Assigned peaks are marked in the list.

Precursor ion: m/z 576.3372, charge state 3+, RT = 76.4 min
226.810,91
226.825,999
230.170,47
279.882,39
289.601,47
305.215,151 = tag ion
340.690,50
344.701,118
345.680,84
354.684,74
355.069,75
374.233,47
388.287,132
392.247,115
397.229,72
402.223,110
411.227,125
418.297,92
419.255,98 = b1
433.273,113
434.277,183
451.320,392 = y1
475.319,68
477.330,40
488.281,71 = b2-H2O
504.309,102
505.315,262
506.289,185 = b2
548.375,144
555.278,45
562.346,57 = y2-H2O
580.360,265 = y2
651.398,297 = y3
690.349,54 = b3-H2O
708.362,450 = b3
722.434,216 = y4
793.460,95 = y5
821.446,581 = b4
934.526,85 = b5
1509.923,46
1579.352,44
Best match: [+304.2071]-NSW[+15.9949]LLAAAEK[+304.2071] (0.90)
Elemental formula: C66[13C]14H129N15[15N]4O22
Precursor mass error: -0.7 ppm
Bond coverage: 9 of 9
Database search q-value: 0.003
Taxon: Bdellovibrio bacteriovorus
Observed mass: 1725.990 Da
Residues whose order the peaks leave open: none

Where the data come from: Digested with trypsin. Data were collected on Orbitrap Fusion Lumos.